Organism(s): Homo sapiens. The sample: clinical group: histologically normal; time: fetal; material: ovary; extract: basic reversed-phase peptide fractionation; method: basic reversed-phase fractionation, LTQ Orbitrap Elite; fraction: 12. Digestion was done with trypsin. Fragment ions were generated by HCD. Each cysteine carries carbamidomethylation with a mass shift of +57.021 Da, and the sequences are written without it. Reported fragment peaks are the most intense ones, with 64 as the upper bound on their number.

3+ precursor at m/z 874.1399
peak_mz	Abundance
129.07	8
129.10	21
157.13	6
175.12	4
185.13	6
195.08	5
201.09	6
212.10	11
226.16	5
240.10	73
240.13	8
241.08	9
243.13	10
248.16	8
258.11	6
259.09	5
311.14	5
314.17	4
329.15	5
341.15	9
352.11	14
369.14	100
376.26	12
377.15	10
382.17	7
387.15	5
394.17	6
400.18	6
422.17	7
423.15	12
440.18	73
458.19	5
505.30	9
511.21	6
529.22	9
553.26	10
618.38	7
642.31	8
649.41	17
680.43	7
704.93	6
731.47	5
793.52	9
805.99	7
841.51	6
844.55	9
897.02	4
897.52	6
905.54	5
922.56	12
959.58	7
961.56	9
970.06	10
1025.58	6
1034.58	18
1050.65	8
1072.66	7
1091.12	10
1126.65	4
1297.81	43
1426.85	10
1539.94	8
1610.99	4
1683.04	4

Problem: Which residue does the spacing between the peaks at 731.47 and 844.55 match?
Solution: The interval measures 113.08 and matches leucine or isoleucine (L/I), residue mass 113.08.

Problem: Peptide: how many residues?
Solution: 23 residues in total.

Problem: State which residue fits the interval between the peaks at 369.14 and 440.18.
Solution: That is a gap of 71.04, so it matches alanine (A) (residue mass 71.04).

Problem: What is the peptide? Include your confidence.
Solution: [Gln->pyro-Glu]-QQEALEEQAALEPKLDLLLEKTK [confident]

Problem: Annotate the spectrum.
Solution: 129.10 = y1-H2O+, 157.13 = int(AL-CO), 185.13 = int(AL), 201.09 = int(EA), 212.10 = a2+, 226.16 = int(PK), 240.10 = b2+, 241.08 = int(EE-H2O), 243.13 = int(LE), 248.16 = y2+, 258.11 = int(QE), 259.09 = int(EE), 311.14 = int(QEA-H2O), 314.17 = int(EAL), 329.15 = int(QEA), 341.15 = a3+, 352.11 = b3-NH3+, 369.14 = b3+, 376.26 = y3+, 387.15 = int(EEQ), 400.18 = int(EQAA), 422.17 = b4-H2O+, 423.15 = b4-NH3+, 440.18 = b4+, 458.19 = int(EEQA), 505.30 = y4+, 553.26 = b5+, 618.38 = y5+, 649.41 = y11++, 680.43 = int(PKLDLL), 704.93 = y12-H2O++, 731.47 = y6+, 805.99 = y14++, 841.51 = y15++, 844.55 = y7+, 897.02 = y16-NH3++, 897.52 = y16-NH3++ isotope, 905.54 = y16++, 959.58 = y8+, 970.06 = y17++, 1025.58 = y18-H2O++, 1034.58 = y18++, 1072.66 = y9+, 1091.12 = y19++, 1297.81 = y11+, 1426.85 = y12+, 1539.94 = y13+

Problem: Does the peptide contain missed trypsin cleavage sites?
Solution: Yes: after K14 and K21 (2 in all).